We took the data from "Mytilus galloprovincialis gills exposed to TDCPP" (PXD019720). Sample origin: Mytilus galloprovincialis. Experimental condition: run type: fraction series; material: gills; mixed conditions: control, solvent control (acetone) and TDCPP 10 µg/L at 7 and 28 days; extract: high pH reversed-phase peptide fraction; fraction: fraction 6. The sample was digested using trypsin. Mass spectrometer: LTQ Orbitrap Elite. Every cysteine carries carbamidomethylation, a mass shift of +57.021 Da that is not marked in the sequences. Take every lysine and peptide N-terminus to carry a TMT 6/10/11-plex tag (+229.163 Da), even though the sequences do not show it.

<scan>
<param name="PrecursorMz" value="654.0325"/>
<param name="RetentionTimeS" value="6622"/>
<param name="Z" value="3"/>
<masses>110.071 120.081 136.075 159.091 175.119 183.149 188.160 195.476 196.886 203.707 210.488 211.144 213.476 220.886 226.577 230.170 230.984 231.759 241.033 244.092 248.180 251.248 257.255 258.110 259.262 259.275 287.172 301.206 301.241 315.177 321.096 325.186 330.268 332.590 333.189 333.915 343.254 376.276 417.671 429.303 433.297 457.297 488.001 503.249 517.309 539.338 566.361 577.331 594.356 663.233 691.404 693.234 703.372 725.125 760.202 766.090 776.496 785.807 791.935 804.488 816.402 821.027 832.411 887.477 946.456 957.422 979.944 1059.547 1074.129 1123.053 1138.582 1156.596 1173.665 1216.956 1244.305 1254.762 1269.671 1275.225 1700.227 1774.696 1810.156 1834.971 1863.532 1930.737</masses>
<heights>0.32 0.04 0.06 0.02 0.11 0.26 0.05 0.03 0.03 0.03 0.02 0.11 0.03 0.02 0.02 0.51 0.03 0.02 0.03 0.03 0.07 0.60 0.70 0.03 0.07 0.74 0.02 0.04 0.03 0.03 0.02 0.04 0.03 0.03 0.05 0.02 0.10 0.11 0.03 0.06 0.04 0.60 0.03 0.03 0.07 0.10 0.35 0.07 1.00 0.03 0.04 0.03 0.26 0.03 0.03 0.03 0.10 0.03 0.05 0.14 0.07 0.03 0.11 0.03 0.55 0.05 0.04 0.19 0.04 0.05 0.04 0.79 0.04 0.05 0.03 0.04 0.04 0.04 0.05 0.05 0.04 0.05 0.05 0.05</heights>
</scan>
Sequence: LNHPLPLNEGEALASR
Probability: 0.99
Molecular formula: C83[13C]4H143N24[15N]O26; Calculated monoisotopic mass: 1959.0741 Da; Precursor mass error: +0.8 ppm; Explained intensity: 59%; Backbone bonds with an ion: 12 of 15; Protein: Ankyrin (MGAL_10B052103, A0A8B6H9A3); Location: 1165-1180; Protein's organism: Mytilus galloprovincialis
Annotation: Imm-H 110.071, y1 175.119, internal PL-CO 183.149, internal PL 211.144, tag ion 230.170, internal NE 244.092, internal GEA 258.110, y3-H2O 315.177, internal PLN 325.186, y3 333.189, b1 343.254, a2 429.303, b2 457.297, y5 517.309, a3 566.361, b3-NH3 577.331, b3 594.356, b4 691.404, y7 703.372, a5 776.496, b5 804.488, y8 832.411, y9 946.456, y10 1059.547, y11-H2O 1138.582, y11 1156.596, y12 1269.671